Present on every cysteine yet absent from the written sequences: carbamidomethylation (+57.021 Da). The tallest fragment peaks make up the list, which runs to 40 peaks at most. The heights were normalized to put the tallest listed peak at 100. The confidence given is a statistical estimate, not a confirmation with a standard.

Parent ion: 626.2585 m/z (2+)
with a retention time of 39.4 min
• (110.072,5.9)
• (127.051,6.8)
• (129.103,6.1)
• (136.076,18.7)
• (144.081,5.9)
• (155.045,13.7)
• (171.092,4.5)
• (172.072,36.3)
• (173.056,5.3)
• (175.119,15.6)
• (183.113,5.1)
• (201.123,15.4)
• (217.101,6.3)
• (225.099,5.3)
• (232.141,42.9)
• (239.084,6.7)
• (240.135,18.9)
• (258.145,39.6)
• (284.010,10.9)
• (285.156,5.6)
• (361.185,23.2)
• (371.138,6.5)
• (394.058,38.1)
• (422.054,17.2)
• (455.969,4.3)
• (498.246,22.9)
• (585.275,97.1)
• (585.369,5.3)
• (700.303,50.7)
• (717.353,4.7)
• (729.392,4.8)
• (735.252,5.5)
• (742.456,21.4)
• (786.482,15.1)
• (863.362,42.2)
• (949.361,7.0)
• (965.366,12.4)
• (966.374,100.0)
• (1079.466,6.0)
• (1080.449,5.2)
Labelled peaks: 175.119 [y1 +R]; 232.141 [y2 +G]; 361.185 [y3 +E]; 498.246 [y4 +H]; 585.275 [y5 +S]; 700.303 [y6 +D]; 863.362 [y7 +Y]; 371.138 [b3-H2O]; 201.123 [a2]; 225.099 [internal SH]; 110.072 [H immonium]; 136.076 [Y immonium]
Plausible peptides:
  N(deam)ICYDSHEGR | 0.99
PTMs: deamidation on N1 | Explained intensity: 45% | Observed mass: 1250.502 Da | Order taken from the database: N1-C3

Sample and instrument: Biological source: Homo sapiens. Fragmentation method: HCD.